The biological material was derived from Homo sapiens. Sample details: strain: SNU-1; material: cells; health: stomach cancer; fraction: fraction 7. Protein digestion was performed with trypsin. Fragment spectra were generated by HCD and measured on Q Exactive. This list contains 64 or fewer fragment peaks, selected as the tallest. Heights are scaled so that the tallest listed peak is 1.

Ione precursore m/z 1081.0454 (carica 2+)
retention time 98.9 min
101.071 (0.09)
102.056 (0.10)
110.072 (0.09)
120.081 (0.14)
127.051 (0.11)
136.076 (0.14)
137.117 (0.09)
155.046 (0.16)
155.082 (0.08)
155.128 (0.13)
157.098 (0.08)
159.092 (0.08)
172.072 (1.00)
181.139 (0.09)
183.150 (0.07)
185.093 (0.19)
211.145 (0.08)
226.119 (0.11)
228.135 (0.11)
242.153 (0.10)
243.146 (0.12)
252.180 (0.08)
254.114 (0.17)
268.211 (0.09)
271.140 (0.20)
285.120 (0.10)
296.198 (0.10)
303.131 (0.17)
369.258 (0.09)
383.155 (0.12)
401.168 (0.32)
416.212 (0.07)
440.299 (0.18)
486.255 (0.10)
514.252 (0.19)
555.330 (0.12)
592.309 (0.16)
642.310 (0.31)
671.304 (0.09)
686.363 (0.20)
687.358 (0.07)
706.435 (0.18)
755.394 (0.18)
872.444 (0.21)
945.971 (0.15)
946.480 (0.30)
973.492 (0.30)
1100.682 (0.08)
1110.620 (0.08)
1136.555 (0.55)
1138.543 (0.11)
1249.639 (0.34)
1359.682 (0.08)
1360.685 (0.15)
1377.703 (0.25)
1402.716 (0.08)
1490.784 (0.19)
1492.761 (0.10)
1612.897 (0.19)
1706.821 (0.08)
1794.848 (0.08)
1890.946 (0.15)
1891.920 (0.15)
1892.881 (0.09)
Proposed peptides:
1. GNVPSSELQIYTWMDATLK[+8.0142] - 0.99
Precursor error: +5.1 ppm
Protein's organism: Homo sapiens
Neutral mass: 2160.076 Da
Peak labels: 172.072 is b2, 1136.555 is y9, 1249.639 is y10, 401.168 is internal-PSSE, 642.310 is internal-PSSELQ, 973.492 is y8, 946.480 is y16^2+ iso1, 1377.703 is y11, 872.444 is y7, 686.363 is y6, 271.140 is b3, 185.093 is internal-PS, 514.252 is internal-PSSEL, 1490.784 is y12, 440.299 is y4, 254.114 is b3-NH3, 155.046 is b2-NH3, 1890.946 is y16, 945.971 is y16^2+, 1360.685 is y11-NH3, 136.076 is Imm-Y, 155.128 is y1, 243.146 is a3, 555.330 is y5, 242.153 is internal-LQ, 102.056 is Imm-E, 137.117 is y1-H2O, 101.071 is Imm-Q, 268.211 is y2, 671.304 is b7, 369.258 is y3, 1359.682 is y11-H2O, 159.092 is Imm-W, 157.098 is internal-PS-CO